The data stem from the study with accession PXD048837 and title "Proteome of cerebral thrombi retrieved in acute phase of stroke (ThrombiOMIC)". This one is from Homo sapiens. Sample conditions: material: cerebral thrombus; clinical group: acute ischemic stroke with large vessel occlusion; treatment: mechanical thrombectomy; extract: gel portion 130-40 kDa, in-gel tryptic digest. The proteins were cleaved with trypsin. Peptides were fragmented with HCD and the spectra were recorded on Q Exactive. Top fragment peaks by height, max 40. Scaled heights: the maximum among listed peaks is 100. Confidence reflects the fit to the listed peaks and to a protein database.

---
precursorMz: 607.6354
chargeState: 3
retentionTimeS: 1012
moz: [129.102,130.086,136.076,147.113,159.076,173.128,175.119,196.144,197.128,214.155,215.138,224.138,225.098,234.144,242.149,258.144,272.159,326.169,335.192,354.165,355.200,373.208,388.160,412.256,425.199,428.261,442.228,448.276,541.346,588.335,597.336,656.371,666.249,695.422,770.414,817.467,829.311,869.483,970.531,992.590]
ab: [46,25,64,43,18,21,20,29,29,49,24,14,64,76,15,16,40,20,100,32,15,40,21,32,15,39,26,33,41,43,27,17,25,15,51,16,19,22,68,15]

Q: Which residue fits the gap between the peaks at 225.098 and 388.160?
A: A residue mass of 163.063, that of tyrosine (Y), matches the observed gap of 163.062.

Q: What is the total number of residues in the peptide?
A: Peptide length = 15 residues.

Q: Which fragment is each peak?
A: y1 (147.113); y6 (695.422); y8^2+ (448.276); y9 (992.590); b2 (225.098); b3 (388.160); b5 (666.249); b6 (829.311); y1-18 (129.102); y1-17 (130.086); y2-17 (258.144); internal SIA (272.159); immonium Y (136.076)

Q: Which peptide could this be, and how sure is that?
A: SHYYDYPSIAHLVQK (secure, 99%)

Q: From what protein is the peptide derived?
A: Integrin beta-1 (ITGB1, P05556), residues 311 to 325.

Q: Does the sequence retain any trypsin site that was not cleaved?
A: No.

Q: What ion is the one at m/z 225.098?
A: The ion at m/z 225.098 is b2, corresponding to the first 2 residues (SH), charge 1+.

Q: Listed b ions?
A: b2, b3, b5 and b6.